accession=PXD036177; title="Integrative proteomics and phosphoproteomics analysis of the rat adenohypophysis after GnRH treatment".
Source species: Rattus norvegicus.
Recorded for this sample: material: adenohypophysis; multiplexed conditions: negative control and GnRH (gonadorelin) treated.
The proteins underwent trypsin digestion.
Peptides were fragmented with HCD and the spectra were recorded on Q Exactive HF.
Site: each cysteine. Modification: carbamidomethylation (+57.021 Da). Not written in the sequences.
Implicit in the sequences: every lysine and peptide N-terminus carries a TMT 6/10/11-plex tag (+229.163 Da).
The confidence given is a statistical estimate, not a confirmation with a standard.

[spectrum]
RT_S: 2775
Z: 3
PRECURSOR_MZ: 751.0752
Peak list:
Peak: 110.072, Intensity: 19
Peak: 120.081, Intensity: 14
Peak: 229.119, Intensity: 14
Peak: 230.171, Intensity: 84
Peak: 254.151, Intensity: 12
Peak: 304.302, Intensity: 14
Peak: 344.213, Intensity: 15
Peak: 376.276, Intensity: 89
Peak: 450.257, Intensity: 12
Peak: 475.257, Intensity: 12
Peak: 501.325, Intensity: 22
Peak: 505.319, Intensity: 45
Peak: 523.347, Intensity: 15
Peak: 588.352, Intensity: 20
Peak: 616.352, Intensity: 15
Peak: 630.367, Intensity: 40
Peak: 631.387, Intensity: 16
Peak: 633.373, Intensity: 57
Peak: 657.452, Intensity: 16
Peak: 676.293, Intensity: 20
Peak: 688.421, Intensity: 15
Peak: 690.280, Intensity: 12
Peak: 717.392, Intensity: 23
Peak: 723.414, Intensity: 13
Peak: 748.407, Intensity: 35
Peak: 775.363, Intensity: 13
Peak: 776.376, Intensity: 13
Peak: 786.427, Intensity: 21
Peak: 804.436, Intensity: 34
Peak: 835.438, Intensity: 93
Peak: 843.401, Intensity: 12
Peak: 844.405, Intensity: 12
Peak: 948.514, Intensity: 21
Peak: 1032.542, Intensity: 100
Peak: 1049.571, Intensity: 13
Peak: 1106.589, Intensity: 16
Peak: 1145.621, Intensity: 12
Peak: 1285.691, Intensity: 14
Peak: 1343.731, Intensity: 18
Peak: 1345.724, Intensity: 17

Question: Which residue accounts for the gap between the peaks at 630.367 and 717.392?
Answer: The match is serine (S): gap 87.025, residue mass 87.032.

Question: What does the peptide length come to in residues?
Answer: It contains 17 residues.

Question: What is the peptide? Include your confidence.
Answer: SALESSLDLGTLSDQEK, very high

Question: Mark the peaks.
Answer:
y(1): 376.276
y(2): 505.319
y(3): 633.373
y(4): 748.407
y(5): 835.438
y(6): 948.514
y(7): 1049.571
y(8): 1106.589
b(3): 501.325
b(4): 630.367
b(5): 717.392
b(6): 804.436
b(8): 1032.542
b(9): 1145.621
y(3)-NH3: 616.352
b(6)-H2O: 786.427
b(11)-H2O: 1285.691
int. LD: 229.119
cleaved tag: 230.171

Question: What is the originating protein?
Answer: Calcitonin gene-related peptide 2 (Calcb, P10093), residues 31 to 47.